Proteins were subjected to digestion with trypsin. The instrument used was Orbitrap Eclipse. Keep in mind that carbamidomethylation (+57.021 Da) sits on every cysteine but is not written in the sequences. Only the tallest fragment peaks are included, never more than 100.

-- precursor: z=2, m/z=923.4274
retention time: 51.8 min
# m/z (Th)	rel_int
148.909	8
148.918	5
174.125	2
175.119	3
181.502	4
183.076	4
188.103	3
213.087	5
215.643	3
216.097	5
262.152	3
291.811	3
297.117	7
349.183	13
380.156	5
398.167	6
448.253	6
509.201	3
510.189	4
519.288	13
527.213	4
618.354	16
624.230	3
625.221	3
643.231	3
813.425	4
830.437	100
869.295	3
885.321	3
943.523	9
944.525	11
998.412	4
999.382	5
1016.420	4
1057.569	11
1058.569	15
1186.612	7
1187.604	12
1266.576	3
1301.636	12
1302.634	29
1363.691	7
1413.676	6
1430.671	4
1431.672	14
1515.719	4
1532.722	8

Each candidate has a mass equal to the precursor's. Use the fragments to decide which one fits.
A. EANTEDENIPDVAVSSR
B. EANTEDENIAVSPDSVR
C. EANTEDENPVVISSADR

Choice A (EANTEDENIPDVAVSSR). How many b and y ions does each candidate match? 13 for A, 8 for B and 6 for C.

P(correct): 99%
Assigned peaks: 175.119 [y1] | 183.076 [b2-H2O] | 188.103 [internal NT-CO] | 213.087 [internal PD] | 216.097 [internal NT] | 262.152 [y2] | 297.117 [b3-H2O] | 349.183 [y3] | 398.167 [b4-H2O] | 448.253 [y4] | 519.288 [y5] | 527.213 [b5-H2O] | 618.354 [y6] | 643.231 [b6-NH3] | 813.425 [y8-NH3] | 830.437 [y8] | 885.321 [b8-H2O] | 943.523 [y9] | 944.525 [y9 M+1] | 998.412 [b9-H2O] | 999.382 [b9-NH3] | 1016.420 [b9] | 1057.569 [y10] | 1186.612 [y11] | 1301.636 [y12] | 1413.676 [y13-NH3] | 1430.671 [y13]